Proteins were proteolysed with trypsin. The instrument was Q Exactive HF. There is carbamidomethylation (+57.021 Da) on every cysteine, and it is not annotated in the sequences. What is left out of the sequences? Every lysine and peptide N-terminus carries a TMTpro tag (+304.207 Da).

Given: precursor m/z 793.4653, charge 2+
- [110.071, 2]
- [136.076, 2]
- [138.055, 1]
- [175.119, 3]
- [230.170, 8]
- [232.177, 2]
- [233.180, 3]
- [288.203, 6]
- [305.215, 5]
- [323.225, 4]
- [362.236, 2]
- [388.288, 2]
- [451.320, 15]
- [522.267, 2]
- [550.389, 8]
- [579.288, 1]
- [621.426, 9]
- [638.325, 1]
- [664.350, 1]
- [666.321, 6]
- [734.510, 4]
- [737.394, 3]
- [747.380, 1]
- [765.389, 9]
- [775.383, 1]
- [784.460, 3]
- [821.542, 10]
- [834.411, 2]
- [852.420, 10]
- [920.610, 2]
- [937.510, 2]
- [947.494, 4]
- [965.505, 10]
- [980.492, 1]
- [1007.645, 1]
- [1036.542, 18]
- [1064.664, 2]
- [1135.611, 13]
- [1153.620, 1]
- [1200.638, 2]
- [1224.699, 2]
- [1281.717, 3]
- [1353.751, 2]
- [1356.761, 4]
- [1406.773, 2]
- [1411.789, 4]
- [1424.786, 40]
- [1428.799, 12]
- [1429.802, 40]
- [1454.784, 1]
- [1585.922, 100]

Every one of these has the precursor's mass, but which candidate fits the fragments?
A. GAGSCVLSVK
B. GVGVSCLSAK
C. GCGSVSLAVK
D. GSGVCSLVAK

The answer is GCGSVSLAVK, option C. The counts of b and y ions that match are 6 for A, 4 for B, 18 for C and 10 for D.

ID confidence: 99%
Fragment ions:
1585.922,prec
1036.542,b8
451.320,y1
1135.611,b9
965.505,b7
852.420,b6
821.542,y5
621.426,y3
765.389,b5
550.389,y2
666.321,b4
305.215,intact tag
947.494,b7-H2O
734.510,y4
784.460,prec-H2O^2
737.394,a5
362.236,b1
522.267,b2
937.510,a7
920.610,y6
1064.664,y8
1224.699,y9
834.411,b6-H2O
638.325,a4
579.288,b3
747.380,b5-H2O
1007.645,y7